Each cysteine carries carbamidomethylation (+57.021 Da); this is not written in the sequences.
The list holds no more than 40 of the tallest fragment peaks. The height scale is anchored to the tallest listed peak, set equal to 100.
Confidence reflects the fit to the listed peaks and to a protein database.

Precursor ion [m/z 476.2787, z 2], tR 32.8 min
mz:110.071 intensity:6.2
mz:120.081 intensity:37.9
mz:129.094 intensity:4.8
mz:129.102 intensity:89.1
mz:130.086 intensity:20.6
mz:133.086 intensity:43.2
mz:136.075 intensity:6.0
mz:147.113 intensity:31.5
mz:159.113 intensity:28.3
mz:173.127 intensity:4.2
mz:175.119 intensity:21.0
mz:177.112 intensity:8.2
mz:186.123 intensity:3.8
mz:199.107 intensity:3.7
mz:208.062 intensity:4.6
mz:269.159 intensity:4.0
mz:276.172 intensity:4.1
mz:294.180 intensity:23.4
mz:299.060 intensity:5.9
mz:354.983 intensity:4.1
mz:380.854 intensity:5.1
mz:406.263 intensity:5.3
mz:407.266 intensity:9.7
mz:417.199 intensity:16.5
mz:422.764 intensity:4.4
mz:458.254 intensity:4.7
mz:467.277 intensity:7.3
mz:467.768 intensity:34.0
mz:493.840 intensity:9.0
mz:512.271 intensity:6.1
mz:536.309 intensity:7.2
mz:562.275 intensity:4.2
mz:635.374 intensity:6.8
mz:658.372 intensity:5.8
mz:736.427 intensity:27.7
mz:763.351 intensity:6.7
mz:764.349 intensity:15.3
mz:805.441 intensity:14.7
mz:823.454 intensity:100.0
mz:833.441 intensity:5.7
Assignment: KSTVEIFK
P(correct): 50%
Runners-up: KSTVELFK [50%]
These differ only by I and L, which have the same mass.
Fragment matches under the best match:
120.081: immonium F
129.102: y1-H2O
130.086: y1-NH3
147.113: y1
199.107: b2-NH3
276.172: y2-H2O
294.180: y2
407.266: y3
417.199: int. STVE
467.277: precursor-H2O++
467.768: precursor-NH3++
536.309: y4
635.374: y5
658.372: b6
736.427: y6
805.441: b7
823.454: y7

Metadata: Sampled organism(s): Homo sapiens. Peptides were fragmented with HCD.